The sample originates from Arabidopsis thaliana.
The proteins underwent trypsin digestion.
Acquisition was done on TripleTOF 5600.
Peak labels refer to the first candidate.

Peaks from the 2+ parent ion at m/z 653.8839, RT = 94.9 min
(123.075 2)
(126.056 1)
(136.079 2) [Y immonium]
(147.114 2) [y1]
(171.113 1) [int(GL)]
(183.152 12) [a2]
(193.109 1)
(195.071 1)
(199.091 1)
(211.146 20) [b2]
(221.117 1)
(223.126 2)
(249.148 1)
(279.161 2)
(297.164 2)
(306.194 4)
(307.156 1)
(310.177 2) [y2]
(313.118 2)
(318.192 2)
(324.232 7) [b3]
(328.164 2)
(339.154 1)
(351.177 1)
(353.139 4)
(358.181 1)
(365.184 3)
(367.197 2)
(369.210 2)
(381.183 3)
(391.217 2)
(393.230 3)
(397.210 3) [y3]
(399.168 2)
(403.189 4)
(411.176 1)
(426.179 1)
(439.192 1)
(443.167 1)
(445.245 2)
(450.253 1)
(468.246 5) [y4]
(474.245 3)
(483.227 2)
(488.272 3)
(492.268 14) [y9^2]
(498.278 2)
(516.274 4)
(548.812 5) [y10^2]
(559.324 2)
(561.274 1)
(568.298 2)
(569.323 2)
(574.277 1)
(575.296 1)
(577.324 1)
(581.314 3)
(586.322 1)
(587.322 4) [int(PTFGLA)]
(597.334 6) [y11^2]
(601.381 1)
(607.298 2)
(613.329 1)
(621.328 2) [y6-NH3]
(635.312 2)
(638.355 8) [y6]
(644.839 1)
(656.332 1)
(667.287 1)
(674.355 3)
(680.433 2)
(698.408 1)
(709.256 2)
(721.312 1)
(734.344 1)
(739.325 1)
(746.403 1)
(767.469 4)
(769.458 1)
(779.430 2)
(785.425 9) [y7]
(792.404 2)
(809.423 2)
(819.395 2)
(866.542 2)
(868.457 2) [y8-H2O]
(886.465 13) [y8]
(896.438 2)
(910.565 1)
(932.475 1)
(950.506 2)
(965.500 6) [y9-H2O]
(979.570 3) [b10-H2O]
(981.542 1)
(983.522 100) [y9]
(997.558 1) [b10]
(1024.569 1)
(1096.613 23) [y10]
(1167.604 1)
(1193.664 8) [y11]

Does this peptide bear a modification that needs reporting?
No reportable modification.

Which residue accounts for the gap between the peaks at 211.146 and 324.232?
It works out to 113.086, which fits leucine or isoleucine (L/I) (residue mass 113.084).

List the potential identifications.
LPLPTFGLASYK
Match confidence: confident, 99%

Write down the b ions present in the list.
b2, b3 and b10.